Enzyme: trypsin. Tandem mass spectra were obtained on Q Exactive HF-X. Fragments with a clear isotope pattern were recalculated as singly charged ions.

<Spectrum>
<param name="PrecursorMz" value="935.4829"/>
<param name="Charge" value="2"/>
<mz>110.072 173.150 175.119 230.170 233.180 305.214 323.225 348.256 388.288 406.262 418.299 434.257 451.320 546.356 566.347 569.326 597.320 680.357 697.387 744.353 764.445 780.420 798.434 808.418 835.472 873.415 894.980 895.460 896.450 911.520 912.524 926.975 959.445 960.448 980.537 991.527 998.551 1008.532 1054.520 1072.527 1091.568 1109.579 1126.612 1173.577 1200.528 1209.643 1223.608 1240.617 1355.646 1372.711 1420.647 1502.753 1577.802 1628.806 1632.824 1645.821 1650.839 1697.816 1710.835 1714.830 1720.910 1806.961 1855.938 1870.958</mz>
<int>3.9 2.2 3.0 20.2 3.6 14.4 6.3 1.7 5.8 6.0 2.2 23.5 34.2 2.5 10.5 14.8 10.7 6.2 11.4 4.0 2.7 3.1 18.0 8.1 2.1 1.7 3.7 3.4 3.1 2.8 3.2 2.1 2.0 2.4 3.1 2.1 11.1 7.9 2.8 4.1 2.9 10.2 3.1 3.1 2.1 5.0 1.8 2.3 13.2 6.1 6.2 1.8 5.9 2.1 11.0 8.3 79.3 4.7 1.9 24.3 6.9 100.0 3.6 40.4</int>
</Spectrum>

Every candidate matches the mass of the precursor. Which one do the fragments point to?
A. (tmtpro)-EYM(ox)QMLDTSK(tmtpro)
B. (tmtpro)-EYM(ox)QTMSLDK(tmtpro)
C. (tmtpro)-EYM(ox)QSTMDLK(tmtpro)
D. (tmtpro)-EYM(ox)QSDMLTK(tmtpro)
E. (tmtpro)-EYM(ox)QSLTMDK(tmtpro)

E, i.e. (tmtpro)-EYM(ox)QSLTMDK(tmtpro). Ion types: b and y; matched: 6 for A, 7 for B, 8 for C, 8 for D and 13 for E.

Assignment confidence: high
Annotated peaks:
| m/z | ion |
|---|---|
| 451.320 | y1+ |
| 434.257 | b1+ |
| 798.434 | y4+ |
| 569.326 | a2+ |
| 305.214 | tag ion |
| 1355.646 | b9-CH4SO+ |
| 697.387 | y3+ |
| 998.551 | y6+ |
| 597.320 | b2+ |
| 566.347 | y2+ |
| 1109.579 | y7-NH3+ |
| 808.418 | b4-CH4SO+ |
| 1008.532 | b6-CH4SO+ |
| 680.357 | y3-NH3+ |
| 1372.711 | y9-CH4SO+ |
| 406.262 | a1+ |
| 1209.643 | y8-CH4SO+ |
| 1072.527 | b6+ |
| 744.353 | b3+ |
| 912.524 | y5+ isotope |
| 1173.577 | b7+ |
| 1126.612 | y7+ |
| 980.537 | y6-H2O+ |
| 780.420 | y4-H2O+ |
| 911.520 | y5+ |
| 1054.520 | b6-H2O+ |
| 960.448 | b5+ isotope |
| 1240.617 | b8-CH4SO+ |
| 926.975 | precursor-NH3++ |
| 959.445 | b5+ |